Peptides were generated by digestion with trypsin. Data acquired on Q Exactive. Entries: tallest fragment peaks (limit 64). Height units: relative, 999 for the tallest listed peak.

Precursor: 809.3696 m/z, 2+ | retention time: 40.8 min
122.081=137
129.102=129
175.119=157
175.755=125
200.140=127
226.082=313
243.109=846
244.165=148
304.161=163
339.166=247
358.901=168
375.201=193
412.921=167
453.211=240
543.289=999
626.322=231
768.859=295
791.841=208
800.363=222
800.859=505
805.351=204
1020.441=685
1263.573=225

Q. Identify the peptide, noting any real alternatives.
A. QNLNQNTDM[+15.9949]PAAER
Confidence: confident

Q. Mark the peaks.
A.
y(5): 543.289
b(2): 243.109
y(9): 1020.441
p-NH3++: 800.859
b(2)-NH3: 226.082
b(3)-NH3: 339.166
b(4)-NH3: 453.211
y(6)-CH4SO: 626.322
p-H2O++: 800.363
y(7): 805.351
y(3): 375.201
y(2): 304.161
y(1): 175.119

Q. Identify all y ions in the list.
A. y1, y2, y3, y5, y7 and y9.